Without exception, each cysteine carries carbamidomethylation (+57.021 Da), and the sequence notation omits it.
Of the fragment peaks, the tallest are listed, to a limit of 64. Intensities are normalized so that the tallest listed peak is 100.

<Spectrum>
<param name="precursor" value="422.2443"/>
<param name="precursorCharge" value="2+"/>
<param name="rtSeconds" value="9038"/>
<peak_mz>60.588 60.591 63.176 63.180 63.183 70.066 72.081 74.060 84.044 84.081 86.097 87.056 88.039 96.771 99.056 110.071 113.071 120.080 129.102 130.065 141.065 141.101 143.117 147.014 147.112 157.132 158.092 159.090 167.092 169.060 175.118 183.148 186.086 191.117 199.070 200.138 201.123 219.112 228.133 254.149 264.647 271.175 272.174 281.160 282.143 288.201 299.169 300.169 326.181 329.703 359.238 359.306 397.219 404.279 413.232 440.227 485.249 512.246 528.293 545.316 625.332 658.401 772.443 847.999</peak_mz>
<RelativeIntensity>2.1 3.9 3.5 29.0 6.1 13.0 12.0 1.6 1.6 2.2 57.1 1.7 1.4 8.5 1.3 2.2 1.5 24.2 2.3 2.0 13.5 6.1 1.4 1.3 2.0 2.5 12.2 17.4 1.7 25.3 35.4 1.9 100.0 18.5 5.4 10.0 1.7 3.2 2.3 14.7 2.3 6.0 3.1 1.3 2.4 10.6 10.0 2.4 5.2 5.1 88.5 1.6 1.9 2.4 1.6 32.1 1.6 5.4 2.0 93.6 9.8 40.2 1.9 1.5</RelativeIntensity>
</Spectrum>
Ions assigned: y1 = 175.118; y2 = 288.201; y3 = 359.238; y4 = 545.316; y5 = 658.401; y5^2 = 329.703; y6 = 772.443; b2 = 186.086; b3 = 299.169; b4 = 485.249; y4-NH3 = 528.293; y4-NH3^2 = 264.647; b2-NH3 = 169.060; b3-H2O = 281.160; b3-NH3 = 282.143; a2 = 158.092; a3 = 271.175; int(NI-CO) = 200.138; int(NI) = 228.133; int(IW-CO) = 272.174; int(IW) = 300.169; imm L/I = 86.097; imm N = 87.056; imm W = 159.090
Shortlist:
#1 ANIWALR (50%)
#2 ANLWALR (50%)
These differ only by I and L, which have the same mass.
Observed mass: 842.474 Da

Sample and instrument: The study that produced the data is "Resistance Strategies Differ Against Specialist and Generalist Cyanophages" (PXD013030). Conditions of this sample: organism: Synechococcus; treatment: cyanophage infection. The peptides result from digestion with trypsin. Instrument: Q Exactive, HCD.